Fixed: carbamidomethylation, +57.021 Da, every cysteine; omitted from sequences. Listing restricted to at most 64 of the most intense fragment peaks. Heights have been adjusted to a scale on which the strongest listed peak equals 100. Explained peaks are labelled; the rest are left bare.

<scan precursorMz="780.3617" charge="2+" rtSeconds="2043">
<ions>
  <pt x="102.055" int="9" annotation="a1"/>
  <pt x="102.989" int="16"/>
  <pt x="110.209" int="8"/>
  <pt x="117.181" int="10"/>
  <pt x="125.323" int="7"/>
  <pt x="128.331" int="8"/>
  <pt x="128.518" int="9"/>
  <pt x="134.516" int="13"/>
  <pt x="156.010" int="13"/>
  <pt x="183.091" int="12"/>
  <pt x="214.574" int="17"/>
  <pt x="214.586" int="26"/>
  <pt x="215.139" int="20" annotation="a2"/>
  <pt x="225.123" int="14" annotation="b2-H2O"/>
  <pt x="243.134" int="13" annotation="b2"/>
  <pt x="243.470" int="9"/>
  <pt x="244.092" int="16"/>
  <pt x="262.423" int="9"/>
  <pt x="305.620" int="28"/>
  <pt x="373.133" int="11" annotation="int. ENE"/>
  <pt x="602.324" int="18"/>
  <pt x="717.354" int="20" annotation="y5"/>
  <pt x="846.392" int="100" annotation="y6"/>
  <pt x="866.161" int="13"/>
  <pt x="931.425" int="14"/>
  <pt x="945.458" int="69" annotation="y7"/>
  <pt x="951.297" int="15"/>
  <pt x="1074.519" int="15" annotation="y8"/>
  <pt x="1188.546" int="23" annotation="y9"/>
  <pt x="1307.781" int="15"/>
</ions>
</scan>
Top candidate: ELENEVENEQK(carb)R
Posterior probability: 90%
Modifications: carbamylation on K11
Chemical formula: C62H102N20O27
Calculated mass: 1558.7223 Da
Matched intensity: 52%
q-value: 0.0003

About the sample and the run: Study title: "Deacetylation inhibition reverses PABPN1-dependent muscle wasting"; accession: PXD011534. This sample is of Mus musculus origin. The study asks how reduced PABPN1 levels cause muscle wasting by comparing proteome and acetylome of mouse muscles expressing shRNA against PABPN1 with control muscles. Acetylated peptides were enriched with anti-acetyl-lysine beads and analysed alongside total proteomes. Conditions of this sample: genotype: PABPN1 knockdown (shRNA); extract: acetyl-lysine peptide enrichment. Digestion: trypsin. MS used: Q Exactive.